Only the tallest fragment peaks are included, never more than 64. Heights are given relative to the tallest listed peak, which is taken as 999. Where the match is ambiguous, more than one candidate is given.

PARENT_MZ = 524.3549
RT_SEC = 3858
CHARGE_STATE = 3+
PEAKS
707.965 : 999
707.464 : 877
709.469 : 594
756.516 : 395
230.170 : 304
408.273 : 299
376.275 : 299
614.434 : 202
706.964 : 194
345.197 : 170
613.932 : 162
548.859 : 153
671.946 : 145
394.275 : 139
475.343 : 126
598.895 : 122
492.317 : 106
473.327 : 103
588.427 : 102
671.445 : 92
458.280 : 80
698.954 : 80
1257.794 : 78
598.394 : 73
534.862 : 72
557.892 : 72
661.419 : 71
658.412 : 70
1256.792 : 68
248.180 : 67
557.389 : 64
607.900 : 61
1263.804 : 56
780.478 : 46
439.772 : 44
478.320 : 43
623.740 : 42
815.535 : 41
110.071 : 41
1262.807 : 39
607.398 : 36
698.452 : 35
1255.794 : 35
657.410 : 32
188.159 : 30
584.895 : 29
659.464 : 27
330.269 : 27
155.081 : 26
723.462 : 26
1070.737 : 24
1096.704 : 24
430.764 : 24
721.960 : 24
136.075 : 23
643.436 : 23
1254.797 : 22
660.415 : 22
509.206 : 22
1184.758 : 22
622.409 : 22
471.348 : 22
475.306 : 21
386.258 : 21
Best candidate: [+229.1629]-DLK[+229.1629]PALVK[+229.1629] (likely, 70%); [+229.1629]-DLK[+229.1629]PAIVK[+229.1629] (long shot, 30%)
Leucine and isoleucine cannot be told apart here.
Measured neutral mass: 1570.043 Da
Matched peaks (top candidate):
756.516	y5
230.170	intact tag
408.273	b3^2+
376.275	y1
614.434	y7^2+ isotope
345.197	b1
613.932	y7^2+
548.859	b6^2+
475.343	y2
492.317	b5^2+
588.427	y3
458.280	b2
598.394	b7^2+
557.892	y6^2+ isotope
557.389	y6^2+
815.535	b3
659.464	y4
1096.704	b6

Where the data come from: Sample from Felis catus. Conditions of this sample: material: kidney cortex. The sample was digested using trypsin. Spectra were acquired on Orbitrap Fusion Lumos.